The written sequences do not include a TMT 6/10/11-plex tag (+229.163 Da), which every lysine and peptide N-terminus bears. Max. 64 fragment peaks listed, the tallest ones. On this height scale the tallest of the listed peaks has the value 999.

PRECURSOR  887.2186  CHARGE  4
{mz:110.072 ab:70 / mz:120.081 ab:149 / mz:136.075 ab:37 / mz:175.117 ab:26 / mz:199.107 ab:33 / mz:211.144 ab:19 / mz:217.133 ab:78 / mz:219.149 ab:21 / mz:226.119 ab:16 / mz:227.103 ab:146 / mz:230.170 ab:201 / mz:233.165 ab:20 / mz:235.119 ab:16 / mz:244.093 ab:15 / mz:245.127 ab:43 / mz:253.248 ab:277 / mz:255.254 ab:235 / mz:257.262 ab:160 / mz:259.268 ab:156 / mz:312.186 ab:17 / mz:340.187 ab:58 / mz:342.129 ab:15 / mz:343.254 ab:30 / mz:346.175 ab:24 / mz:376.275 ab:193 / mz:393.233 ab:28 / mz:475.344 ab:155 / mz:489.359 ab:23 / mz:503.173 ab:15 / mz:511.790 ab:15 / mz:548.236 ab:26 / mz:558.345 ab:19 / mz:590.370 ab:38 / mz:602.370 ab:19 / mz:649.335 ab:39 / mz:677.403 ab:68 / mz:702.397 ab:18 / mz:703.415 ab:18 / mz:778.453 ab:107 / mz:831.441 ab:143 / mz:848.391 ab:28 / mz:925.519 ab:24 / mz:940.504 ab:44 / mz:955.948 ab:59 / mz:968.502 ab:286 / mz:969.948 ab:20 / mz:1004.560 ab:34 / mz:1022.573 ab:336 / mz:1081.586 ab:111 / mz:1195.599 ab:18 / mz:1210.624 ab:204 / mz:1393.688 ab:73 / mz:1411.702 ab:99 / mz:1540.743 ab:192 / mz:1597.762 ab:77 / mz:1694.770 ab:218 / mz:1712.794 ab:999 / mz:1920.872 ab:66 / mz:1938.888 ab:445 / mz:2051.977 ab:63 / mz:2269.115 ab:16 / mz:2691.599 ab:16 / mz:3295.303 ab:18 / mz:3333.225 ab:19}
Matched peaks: y(1) (376.275) | y(2) (475.344) | y(3) (590.370) | y(4) (677.403) | y(5) (778.453) | y(6) (925.519) | y(7) (1022.573) | y(7)(2+) (511.790) | b(1) (343.254) | b(3) (558.345) | b(5) (702.397) | b(6) (831.441) | b(7) (968.502) | b(8) (1081.586) | b(9) (1210.624) | b(10)(2+) (649.335) | b(11) (1411.702) | b(12) (1540.743) | b(13) (1597.762) | b(14) (1712.794) | b(16) (1938.888) | b(16)(2+) (969.948) | b(17) (2051.977) | y(7)-H2O (1004.560) | b(11)-H2O (1393.688) | b(14)-H2O (1694.770) | b(14)-NH3(2+) (848.391) | b(16)-H2O (1920.872) | a(7) (940.504) | int(PE-CO) (199.107) | int(IP) (211.144) | int(PF-CO) (217.133) | int(PE) (227.103) | int(NE) (244.093) | int(PF) (245.127) | int(PEL) (340.187) | int(DPE) (342.129) | int(PFT) (346.175) | int(PFTSD) (548.236) | immonium H (110.072) | immonium F (120.081) | intact tag (230.170)
Possible sequences: {"LNTSGEHLESNEGDPELLVFIPFTSDVK": 0.99}
PTMs: only the fixed ones; Calculated mass: 3544.8343 Da; Matched intensity: 80%; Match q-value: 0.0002; Source protein: PITH domain-containing protein (KIW84_015153, A0A9D5H072); Organism: Pisum sativum

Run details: The specimen is from Lathyrus oleraceus subsp. oleraceus. Sample details: material: seed protein isolate. The peptides result from digestion with trypsin. Note that the instrument was Q Exactive.